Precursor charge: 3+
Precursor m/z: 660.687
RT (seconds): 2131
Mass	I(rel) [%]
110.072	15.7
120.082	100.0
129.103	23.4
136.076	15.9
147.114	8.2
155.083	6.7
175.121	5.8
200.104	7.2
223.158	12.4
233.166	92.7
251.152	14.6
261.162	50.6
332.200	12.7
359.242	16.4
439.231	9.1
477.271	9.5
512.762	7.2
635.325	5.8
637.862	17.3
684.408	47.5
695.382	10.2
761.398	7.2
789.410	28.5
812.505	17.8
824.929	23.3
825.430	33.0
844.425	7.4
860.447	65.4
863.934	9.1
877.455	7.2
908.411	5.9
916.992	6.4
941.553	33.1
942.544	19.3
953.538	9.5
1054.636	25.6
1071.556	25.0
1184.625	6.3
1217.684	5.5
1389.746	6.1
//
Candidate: FLAAGMDGYIEKPLDLAR
Certainty: 99%
PTMs: none | Explained intensity: 75% | Bonds covered: 13 of 17 | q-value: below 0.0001 | Protein match: histidine kinase (C3Y92_19530, A0A4P6I5F6) | Neutral mass: 1979.039 Da
Identified fragments: {"120.082": "imm(F)", "136.076": "imm(Y)", "175.121": "y1", "200.104": "internal AAG", "233.166": "a2", "261.162": "b2", "332.200": "b3", "359.242": "y3", "637.862": "y11++", "684.408": "y6", "695.382": "y12++", "789.410": "y14++", "812.505": "y7", "824.929": "y15++", "825.430": "y15++ isotope", "860.447": "y16++", "908.411": "b9-H2O", "916.992": "y17++", "941.553": "y8", "1054.636": "y9", "1217.684": "y10", "1389.746": "y12"}

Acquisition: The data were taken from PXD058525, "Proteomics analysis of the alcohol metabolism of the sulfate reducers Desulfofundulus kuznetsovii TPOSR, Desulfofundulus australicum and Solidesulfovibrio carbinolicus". Sample details: material: cells; genotype: wild type; treatment: electron donor: methanol; dose: 20 mM; medium: sulfate basal medium with cobalt and vitamin B12; time: mid-exponential phase. Peptides were produced with trypsin as the protease. Fragment spectra were generated by HCD and measured on Orbitrap Exploris 480.